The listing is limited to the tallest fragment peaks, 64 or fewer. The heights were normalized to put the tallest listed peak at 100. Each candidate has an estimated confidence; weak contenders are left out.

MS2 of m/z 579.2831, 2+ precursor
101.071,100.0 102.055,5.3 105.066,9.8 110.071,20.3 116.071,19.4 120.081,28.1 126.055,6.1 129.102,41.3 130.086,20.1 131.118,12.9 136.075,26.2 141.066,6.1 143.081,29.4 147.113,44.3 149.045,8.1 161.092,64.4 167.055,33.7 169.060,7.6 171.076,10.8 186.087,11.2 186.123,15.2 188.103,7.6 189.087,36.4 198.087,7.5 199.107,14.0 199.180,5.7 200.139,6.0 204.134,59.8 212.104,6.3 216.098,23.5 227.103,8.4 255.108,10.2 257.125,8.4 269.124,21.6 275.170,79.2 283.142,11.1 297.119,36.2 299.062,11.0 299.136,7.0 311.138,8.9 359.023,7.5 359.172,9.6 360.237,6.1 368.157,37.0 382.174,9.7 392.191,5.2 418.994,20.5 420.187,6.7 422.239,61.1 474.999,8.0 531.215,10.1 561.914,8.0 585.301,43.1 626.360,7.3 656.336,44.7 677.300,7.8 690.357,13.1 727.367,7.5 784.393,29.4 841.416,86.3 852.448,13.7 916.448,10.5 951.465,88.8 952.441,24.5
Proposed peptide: TSQGGAAYFAGK, 99%
Chemical formula: C51H76N14O17 | Explained intensity: 65% | Observed mass: 1156.552 Da | Termini: one end was not made by the enzyme
Matched peaks:
101.071,100.0[immonium Q] 102.055,5.3[?] 105.066,9.8[?] 110.071,20.3[?] 116.071,19.4[?] 120.081,28.1[immonium F] 126.055,6.1[?] 129.102,41.3[y1-H2O] 130.086,20.1[y1-NH3] 131.118,12.9[?] 136.075,26.2[immonium Y] 141.066,6.1[?] 143.081,29.4[internal AA] 147.113,44.3[y1] 149.045,8.1[?] 161.092,64.4[a2] 167.055,33.7[?] 169.060,7.6[?] 171.076,10.8[b2-H2O] 186.087,11.2[internal QG] 186.123,15.2[y2-H2O] 188.103,7.6[internal SQ-CO] 189.087,36.4[b2] 198.087,7.5[internal SQ-H2O] 199.107,14.0[?] 199.180,5.7[?] 200.139,6.0[?] 204.134,59.8[y2] 212.104,6.3[?] 216.098,23.5[internal SQ] 227.103,8.4[?] 255.108,10.2[?] 257.125,8.4[internal GGAA] 269.124,21.6[?] 275.170,79.2[y3] 283.142,11.1[internal YF-CO] 297.119,36.2[?] 299.062,11.0[?] 299.136,7.0[b3-H2O] 311.138,8.9[internal YF] 359.023,7.5[?] 359.172,9.6[?] 360.237,6.1[?] 368.157,37.0[?] 382.174,9.7[internal AYF] 392.191,5.2[?] 418.994,20.5[?] 420.187,6.7[?] 422.239,61.1[y4] 474.999,8.0[?] 531.215,10.1[?] 561.914,8.0[?] 585.301,43.1[y5] 626.360,7.3[?] 656.336,44.7[y6] 677.300,7.8[?] 690.357,13.1[?] 727.367,7.5[y7] 784.393,29.4[y8] 841.416,86.3[y9] 852.448,13.7[?] 916.448,10.5[?] 951.465,88.8[?] 952.441,24.5[y10-NH3]

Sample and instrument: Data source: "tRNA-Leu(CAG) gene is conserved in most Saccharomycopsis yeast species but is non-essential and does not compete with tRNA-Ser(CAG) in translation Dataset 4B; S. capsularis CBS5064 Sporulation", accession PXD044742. Organism of origin: Saccharomycopsis capsularis. Recorded for this sample: strain: CBS 5064; material: cells; treatment: sporulation conditions; medium: YM agar; time: 24 days at 25 °C. The protease here was trypsin. The mass spectrometer was Q Exactive. These are deconvoluted peaks, so an ion of higher charge, the precursor included, can appear at its 1+ m/z.